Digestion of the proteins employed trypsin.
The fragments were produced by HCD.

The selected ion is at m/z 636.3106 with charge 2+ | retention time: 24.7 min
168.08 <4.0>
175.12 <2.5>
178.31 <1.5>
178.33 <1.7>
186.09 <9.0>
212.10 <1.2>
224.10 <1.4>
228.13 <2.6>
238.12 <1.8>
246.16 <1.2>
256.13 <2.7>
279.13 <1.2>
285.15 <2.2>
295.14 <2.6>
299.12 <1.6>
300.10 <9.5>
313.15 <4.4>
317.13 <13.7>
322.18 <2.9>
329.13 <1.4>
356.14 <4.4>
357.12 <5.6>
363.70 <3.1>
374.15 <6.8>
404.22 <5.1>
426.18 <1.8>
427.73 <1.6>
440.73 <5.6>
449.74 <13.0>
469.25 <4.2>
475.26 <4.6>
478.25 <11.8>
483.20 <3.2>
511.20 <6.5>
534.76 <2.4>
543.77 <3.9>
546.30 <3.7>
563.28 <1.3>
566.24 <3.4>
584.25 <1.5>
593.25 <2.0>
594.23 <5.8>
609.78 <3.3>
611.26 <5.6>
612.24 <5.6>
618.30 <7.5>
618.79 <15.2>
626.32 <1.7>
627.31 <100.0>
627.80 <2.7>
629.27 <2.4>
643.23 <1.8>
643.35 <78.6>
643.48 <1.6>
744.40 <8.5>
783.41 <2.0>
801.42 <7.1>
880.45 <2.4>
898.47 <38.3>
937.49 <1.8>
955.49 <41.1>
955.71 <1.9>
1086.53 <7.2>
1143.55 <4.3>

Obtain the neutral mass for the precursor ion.
1270.607 Da, from (m/z − 1.00728) × 2.

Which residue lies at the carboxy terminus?
Arginine [R].

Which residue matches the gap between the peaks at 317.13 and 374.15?
The spacing comes out at 57.02. That corresponds to glycine (G), residue mass 57.02.

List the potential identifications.
QGMGPGTPAAGTAR
Match confidence: 99%

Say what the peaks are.
prec-18^2: 627.31
y7: 643.35
y11: 955.49
y10: 898.47
b3: 317.13
y10^2: 449.74
y11^2: 478.25
b3-17: 300.10
b2: 186.09
y8: 744.40
y12: 1086.53
y9: 801.42
b4: 374.15
b6-17: 511.20
b7-18: 611.26
y10-18^2: 440.73
b4-17: 357.12
b7-17: 612.24
y4: 404.22
y5: 475.26
b4-18: 356.14
internal GPGT: 313.15
y13: 1143.55
y11-18^2: 469.25
b2-18: 168.08
y12^2: 543.77
y6: 546.30
y8-18^2: 363.70
y7^2: 322.18
prec-17^2: 627.80
internal PGT: 256.13
y1: 175.12
y12-18^2: 534.76
y10-18: 880.45
b7: 629.27
y9-18: 783.41
y11-18: 937.49
internal PGT-18: 238.12
y7-17: 626.32
b3-18: 299.12
y13-18^2: 563.28
y2: 246.16
internal GPG: 212.10

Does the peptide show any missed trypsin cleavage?
There are none.